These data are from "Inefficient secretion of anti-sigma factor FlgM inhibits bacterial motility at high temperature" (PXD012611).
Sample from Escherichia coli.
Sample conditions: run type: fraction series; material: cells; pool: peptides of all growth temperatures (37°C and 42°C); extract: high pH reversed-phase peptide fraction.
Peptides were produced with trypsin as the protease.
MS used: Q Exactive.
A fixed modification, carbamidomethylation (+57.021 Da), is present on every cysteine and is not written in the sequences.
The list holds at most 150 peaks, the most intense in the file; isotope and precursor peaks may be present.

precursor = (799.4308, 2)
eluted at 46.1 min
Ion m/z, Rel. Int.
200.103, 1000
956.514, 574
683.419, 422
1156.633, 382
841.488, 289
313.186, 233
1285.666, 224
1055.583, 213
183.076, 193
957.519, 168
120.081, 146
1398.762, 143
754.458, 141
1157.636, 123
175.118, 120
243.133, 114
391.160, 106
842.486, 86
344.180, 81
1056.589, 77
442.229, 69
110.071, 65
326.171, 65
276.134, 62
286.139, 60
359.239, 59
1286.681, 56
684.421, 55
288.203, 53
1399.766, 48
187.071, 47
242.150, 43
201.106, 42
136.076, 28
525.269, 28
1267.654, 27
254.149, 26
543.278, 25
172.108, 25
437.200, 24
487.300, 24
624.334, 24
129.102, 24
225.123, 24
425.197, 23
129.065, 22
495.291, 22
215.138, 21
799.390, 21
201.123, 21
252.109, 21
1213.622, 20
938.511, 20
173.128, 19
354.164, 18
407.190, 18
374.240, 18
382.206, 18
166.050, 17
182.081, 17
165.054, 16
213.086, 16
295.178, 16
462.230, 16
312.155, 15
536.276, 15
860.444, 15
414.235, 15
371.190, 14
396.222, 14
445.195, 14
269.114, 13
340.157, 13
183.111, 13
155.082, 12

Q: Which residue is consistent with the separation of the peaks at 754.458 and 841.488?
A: Gap of 87.030 observed, consistent with residue mass 87.032 for serine (S).

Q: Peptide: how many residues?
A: Residue count: 15.

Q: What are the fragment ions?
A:
| m/z | ion |
|---|---|
| 172.108 | a2 |
| 173.128 | internal-TV-CO |
| 175.118 | y1 |
| 183.076 | b2-NH3 |
| 183.111 | internal-TV-H2O |
| 200.103 | b2 |
| 201.106 | b2 isotope |
| 201.123 | internal-TV |
| 215.138 | internal-LE-CO |
| 225.123 | internal-LE-H2O |
| 242.150 | internal-QL |
| 243.133 | internal-LE |
| 288.203 | y2 |
| 295.178 | b3-H2O |
| 313.186 | b3 |
| 326.171 | internal-LET-H2O |
| 344.180 | internal-LET |
| 359.239 | y3 |
| 371.190 | internal-QLE |
| 396.222 | internal-APVQ |
| 414.235 | a4 |
| 425.197 | b4-NH3 |
| 442.229 | b4 |
| 445.195 | internal-ETVD |
| 487.300 | y4 |
| 525.269 | b5-H2O |
| 543.278 | b5 |
| 624.334 | b6-H2O |
| 683.419 | y6 |
| 684.421 | y6 isotope |
| 754.458 | y7 |
| 841.488 | y8 |
| 842.486 | y8 isotope |
| 938.511 | y9-H2O |
| 956.514 | y9 |
| 957.519 | y9 isotope |
| 1055.583 | y10 |
| 1056.589 | y10 isotope |
| 1156.633 | y11 |
| 1157.636 | y11 isotope |
| 1267.654 | y12-H2O |
| 1285.666 | y12 |
| 1398.762 | y13 |
| 1399.766 | y13 isotope |

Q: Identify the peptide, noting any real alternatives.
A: AQLETVDSAPVQALR
Certainty: 0.99
Also possible: nothing close

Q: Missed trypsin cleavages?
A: No.

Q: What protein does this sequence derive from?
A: DNA mismatch repair protein MutS (mutS, Q9S6P8), residues 380 to 394.